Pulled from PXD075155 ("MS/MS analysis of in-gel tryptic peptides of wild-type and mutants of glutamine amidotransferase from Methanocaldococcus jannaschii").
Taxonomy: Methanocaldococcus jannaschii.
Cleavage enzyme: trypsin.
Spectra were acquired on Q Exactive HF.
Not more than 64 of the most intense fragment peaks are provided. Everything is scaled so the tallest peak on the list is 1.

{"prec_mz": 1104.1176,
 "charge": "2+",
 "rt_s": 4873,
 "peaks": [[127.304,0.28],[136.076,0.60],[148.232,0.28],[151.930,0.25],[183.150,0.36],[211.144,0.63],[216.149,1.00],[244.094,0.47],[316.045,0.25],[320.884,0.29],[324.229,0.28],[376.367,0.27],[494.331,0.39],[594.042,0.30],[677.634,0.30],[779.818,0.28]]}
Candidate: LPILGICLGHQLIALAYGGEVG
Confidence: tentative, 45%
Alternative assignments: something else [tentative, 55%]
Observed mass: 2206.221 Da
Peak annotations: 136.076 Y immonium, 183.150 a2, 211.144 b2, 244.094 int(GGE), 324.229 b3, 494.331 b5